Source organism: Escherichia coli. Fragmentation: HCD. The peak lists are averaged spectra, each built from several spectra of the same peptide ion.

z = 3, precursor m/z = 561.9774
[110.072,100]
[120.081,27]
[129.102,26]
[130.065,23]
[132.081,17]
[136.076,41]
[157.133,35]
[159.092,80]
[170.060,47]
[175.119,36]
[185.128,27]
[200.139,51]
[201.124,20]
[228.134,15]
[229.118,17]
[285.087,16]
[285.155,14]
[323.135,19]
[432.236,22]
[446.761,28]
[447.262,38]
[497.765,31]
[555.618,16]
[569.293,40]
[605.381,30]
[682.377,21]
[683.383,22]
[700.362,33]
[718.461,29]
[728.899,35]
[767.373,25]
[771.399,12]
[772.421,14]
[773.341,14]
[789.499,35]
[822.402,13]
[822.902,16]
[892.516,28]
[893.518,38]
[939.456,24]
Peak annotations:
  175.119 y1+
  605.381 y5+
  718.461 y6+
  789.499 y7+
  728.899 y13++
  228.134 b2+
  200.139 a2+
  110.072 imm. H
  120.081 imm. F
Peptide: NLSKEDAHALGIFLR
Confidence: highly likely
Chemical formula: C75H122N22O22
Calculated monoisotopic mass: 1682.9104 Da